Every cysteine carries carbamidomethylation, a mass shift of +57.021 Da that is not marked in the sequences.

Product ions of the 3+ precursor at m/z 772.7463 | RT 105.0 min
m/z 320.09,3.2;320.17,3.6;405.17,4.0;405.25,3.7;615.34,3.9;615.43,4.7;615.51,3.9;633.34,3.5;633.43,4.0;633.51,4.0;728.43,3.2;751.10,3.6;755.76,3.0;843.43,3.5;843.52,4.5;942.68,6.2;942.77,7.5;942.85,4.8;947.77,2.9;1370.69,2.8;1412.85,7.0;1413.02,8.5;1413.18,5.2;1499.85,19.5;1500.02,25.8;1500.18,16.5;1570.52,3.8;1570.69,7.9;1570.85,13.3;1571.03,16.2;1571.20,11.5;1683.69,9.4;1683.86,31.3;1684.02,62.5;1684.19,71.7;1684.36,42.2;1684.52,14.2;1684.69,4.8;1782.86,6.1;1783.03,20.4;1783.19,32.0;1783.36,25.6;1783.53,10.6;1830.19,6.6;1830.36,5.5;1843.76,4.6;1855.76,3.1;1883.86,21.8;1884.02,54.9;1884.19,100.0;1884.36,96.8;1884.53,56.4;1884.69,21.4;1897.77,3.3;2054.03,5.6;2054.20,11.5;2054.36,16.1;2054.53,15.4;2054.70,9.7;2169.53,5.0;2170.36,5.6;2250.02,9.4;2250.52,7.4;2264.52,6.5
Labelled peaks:
m/z 1413.02: y12
m/z 1500.02: y13
m/z 1571.03: y14
m/z 1684.19: y15
m/z 1783.19: y16
m/z 1884.19: y17
m/z 942.77: y17++
m/z 2054.36: y19
m/z 2169.53: y20
m/z 320.17: b3
m/z 633.43: b6
m/z 615.43: b6-H2O
Peptide: FDGITVIASNPVDVITHVYQK (prob. 0.80)
Measured neutral mass: 2315.217 Da

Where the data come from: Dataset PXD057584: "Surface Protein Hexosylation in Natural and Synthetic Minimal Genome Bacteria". Organisms in this study: Mycoplasmoides genitalium G37 and Mycoplasma mycoides subsp. capri str. GM12. Proteolytic enzyme: trypsin. The experiment used LTQ Orbitrap Velos Pro as its mass spectrometer. The fragment scans are low resolution (about ±0.5 m/z).